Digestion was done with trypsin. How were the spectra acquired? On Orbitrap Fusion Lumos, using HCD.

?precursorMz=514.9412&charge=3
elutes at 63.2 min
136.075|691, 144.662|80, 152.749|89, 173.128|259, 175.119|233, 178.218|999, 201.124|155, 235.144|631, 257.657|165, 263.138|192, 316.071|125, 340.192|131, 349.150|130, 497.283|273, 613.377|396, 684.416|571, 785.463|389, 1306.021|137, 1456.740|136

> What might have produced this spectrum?
YVFSNFTAVPK[GG]R - 99%

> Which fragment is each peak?
- 136.075: imm(Y)
- 175.119: y1+
- 235.144: a2+
- 257.657: y3++
- 263.138: b2+
- 349.150: int. FSN
- 497.283: y3-NH3+
- 613.377: y4+
- 684.416: y5+
- 785.463: y6+

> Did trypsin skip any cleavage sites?
No missed cleavages.

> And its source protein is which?
Tuberin (TSC2, P49815), residues 1033 to 1044.

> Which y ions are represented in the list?
y1, y3, y4, y5 and y6.

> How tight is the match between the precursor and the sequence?
+1.8 ppm, based on a calculated m/z of 514.9403.